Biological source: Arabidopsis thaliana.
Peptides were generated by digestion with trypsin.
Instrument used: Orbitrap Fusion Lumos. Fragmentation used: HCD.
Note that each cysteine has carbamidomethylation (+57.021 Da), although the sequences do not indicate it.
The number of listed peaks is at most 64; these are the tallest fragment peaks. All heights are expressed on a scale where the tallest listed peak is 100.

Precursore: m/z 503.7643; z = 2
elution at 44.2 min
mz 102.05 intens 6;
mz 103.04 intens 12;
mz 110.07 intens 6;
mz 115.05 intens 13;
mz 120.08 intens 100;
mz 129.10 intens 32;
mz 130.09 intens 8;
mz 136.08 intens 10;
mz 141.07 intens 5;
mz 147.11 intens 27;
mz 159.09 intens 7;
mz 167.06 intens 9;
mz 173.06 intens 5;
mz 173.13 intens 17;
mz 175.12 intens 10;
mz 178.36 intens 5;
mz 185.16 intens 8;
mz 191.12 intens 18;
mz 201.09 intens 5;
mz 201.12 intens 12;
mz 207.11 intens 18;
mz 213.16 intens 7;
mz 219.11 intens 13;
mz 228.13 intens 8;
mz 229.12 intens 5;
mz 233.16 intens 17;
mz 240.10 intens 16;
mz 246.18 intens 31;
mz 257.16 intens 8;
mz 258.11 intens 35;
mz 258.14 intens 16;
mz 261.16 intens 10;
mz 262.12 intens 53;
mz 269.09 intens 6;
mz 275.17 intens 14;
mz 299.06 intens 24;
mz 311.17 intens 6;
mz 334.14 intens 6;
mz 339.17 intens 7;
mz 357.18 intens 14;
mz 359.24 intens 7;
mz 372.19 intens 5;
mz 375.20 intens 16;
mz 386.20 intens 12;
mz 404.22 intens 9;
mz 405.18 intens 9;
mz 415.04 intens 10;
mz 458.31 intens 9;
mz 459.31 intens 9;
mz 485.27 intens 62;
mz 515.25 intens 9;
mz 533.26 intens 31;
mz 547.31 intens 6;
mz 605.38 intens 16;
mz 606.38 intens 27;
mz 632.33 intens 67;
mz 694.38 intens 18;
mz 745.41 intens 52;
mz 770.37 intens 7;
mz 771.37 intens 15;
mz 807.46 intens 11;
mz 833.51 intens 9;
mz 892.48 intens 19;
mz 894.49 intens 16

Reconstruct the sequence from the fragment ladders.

From precursor m/z 503.7643 and charge 2+, the neutral mass comes to 1005.514 Da.

The y ladder begins at 19.018 (water plus a proton) and is read from the C-terminus:
y1 147.11: +128.09 = K
y2 275.17: +128.06 = Q
y3 404.22: +129.05 = E
y4 533.26: +129.04 = E
y5 632.33: +99.07 = V
y6 745.41: +113.08 = L/I
y7 892.48: +147.07 = F
Spacing between the final y ion and MH+: 114.04 = a mass that would fit N, or G + G

The b ladder begins at 1.007 (a proton) and is read from the N-terminus:
b? 115.05: +114.04 = a mass that would fit N, or G + G
b? 262.12: +147.07 = F
b? 375.20: +113.08 = L/I

Partial sequence: [114.04 Da]FLVEEQK. I and L are not distinguished.

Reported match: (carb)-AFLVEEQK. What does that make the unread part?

- (carb)-A: calculated 114.043, observed 114.04
The peptide's calculated mass is 1005.513 Da.

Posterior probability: 90%
What each peak is:
ion	m/z
y1	147.11
y2	275.17
y3	404.22
y4	533.26
y5	632.33
y6	745.41
y7	892.48
b1	115.05
b2	262.12
b3	375.20
y1-H2O	129.10
y1-NH3	130.09
y2-H2O	257.16
y2-NH3	258.14
y3-H2O	386.20
y4-H2O	515.25
int(LV-CO)	185.16
int(VE-CO)	201.12
int(LV)	213.16
int(VE)	229.12
int(FL-CO)	233.16
int(EQ-H2O)	240.10
int(EQ)	258.11
int(FL)	261.16
immonium E	102.05
immonium F	120.08